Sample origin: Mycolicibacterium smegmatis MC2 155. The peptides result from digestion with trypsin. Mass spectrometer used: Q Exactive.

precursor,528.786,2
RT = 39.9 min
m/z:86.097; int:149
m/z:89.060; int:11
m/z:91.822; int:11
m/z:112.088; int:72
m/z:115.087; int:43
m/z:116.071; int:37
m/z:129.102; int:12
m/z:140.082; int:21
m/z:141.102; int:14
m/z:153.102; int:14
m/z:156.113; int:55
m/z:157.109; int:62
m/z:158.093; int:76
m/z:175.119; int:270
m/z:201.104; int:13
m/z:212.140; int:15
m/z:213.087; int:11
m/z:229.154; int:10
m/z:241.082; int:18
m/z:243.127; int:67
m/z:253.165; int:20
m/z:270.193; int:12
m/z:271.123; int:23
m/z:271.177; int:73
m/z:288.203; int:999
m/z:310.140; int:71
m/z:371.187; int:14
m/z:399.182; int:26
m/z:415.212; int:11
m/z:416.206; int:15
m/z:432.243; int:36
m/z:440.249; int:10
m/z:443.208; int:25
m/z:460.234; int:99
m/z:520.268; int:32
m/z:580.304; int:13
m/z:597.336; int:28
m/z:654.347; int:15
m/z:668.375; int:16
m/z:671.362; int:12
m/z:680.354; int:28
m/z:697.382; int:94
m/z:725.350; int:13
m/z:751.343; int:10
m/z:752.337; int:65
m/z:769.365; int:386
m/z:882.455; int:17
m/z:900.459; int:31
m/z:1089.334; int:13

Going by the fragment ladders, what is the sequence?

The precursor sits at m/z 528.786 with charge 2+, so the neutral mass is 1055.557 Da.

y ladder from the C-terminus, baseline water + proton = 19.018:
y1 175.119: +156.101 = R
y2 288.203: +113.084 = L/I
y(n) 597.336: +309.133 = a gap of unknown composition
y(n) 668.375: +71.039 = A
y(n) 900.459: +232.084 = possibly M + T (order not shown)
Last y -> MH+ (whole peptide): 156.11 = R

Reading from the N-terminal end, the b series starts at a proton (1.007):
b(n) 460.234: +459.227 = a gap of unknown composition
b(n) 654.347: +194.113 = a mass that would fit P + P
b(n) 769.365: +115.018 = D
b(n) 882.455: +113.090 = L/I
(MH+ - H2O) less the final b ion: 156.10 = R

Sequence with mass gaps: R[232.084 Da]A[194.113 Da]DLR. Read L as L or I.

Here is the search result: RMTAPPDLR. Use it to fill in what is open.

MT weighs 232.088, for the gap of 232.084.
PP weighs 194.106, for the gap of 194.113.
Peptide mass: 1055.555 Da (calculated).

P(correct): 0.99
Assignments: 86.097 L/I immonium, 112.088 R-17 immonium, 157.109 y1-18, 158.093 y1-17, 175.119 y1, 213.087 PD internal, 270.193 y2-18, 271.123 b2-17, 271.177 y2-17, 288.203 y2, 310.140 PPD internal, 371.187 b3-18, 432.243 a4, 443.208 b4-17, 460.234 b4, 520.268 parent-17^2, 580.304 y5-17, 597.336 y5, 654.347 b6, 668.375 y6, 752.337 b7-17, 769.365 b7, 882.455 b8, 900.459 y8